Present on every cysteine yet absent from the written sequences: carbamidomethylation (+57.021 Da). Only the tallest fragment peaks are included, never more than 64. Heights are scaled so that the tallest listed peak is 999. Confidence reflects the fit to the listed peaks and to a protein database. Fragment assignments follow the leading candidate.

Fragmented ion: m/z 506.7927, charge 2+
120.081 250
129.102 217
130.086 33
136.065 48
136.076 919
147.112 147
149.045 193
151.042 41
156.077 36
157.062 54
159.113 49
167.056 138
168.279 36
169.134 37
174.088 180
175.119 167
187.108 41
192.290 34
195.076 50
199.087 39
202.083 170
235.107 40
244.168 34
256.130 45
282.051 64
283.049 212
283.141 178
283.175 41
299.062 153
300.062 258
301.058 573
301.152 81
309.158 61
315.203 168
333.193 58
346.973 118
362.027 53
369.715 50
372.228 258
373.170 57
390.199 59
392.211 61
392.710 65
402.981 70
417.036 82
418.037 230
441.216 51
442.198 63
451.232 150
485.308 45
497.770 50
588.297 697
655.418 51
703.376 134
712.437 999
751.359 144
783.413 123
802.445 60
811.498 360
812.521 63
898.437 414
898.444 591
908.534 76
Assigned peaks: 147.112 y1 +K | 315.203 y3 +PA | 372.228 y4 +G | 485.308 y5 +L | 655.418 y7 +GL | 712.437 y8 +G | 811.498 y9 +V | 202.083 b2 +NS | 301.152 b3 +V | 129.102 y1-H2O | 130.086 y1-NH3 | 283.141 b3-H2O | 174.088 a2
Proposed peptides:
1) NSVGGLLGPAK, 0.99
PTMs: none | Calculated monoisotopic mass: 1011.5713 Da | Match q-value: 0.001 | Measured neutral mass: 1011.571 Da | Stretches of unproven order: N1-S2, G5-L6, P9-A10

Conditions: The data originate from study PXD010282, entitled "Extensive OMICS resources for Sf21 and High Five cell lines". Species in the dataset: Spodoptera frugiperda and Trichoplusia ni. Sample conditions: strain: High Five; material: cells; extract: tryptic peptides, high pH reversed-phase prefractionated; method: MaxQuant Andromeda peak list, HCD FTMS. The enzyme used for digestion was trypsin. Note that fragments of known charge are reported as if singly charged.